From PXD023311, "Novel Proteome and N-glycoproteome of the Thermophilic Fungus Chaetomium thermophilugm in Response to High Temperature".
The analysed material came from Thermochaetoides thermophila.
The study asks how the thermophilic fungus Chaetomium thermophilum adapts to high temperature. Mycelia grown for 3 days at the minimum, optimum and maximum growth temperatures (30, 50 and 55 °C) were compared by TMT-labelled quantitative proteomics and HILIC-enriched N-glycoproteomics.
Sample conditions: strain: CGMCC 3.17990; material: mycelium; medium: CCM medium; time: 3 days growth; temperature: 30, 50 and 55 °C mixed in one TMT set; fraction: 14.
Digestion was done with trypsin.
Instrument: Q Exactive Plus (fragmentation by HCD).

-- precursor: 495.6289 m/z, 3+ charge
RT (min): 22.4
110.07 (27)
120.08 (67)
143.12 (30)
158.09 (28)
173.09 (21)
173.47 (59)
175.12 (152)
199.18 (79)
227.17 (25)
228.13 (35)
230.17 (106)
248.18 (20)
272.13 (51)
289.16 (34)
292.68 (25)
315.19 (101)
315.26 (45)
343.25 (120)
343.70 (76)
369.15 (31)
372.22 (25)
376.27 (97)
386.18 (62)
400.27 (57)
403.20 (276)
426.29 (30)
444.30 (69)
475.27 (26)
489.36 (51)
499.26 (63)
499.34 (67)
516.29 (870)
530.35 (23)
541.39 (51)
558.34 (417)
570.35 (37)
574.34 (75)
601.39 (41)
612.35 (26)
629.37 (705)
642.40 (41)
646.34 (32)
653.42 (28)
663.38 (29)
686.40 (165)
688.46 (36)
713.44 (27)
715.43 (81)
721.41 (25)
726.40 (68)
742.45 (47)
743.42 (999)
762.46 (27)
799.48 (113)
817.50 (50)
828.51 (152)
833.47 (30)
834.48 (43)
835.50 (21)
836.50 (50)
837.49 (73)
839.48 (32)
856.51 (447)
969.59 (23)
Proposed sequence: [TMT6plex]-ITNAGGLILNNR - 99%
Theoretical neutral mass: 1483.8674 Da
Matched intensity: 67%
Bonds covered: 10 of 11
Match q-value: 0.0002
Species: Chaetomium thermophilum
Precursor neutral mass: 1483.865 Da
Interpreted peaks: 743.42 (b6), 516.29 (y4), 856.51 (b7), 558.34 (b3), 403.20 (y3), 686.40 (b5), 828.51 (a7), 175.12 (y1), 343.25 (b1), 799.48 (y7), 230.17 (cleaved tag), 715.43 (a6), 199.18 (internal-LI-CO), 444.30 (b2), 726.40 (b6-NH3), 499.26 (y4-NH3), 386.18 (y3-NH3), 272.13 (y2-NH3), 742.45 (y6), 315.26 (a1), 228.13 (internal-LN), 289.16 (y2), 839.48 (b7-NH3), 426.29 (b2-H2O), 158.09 (y1-NH3), 227.17 (internal-LI), 530.35 (a3), 969.59 (b8)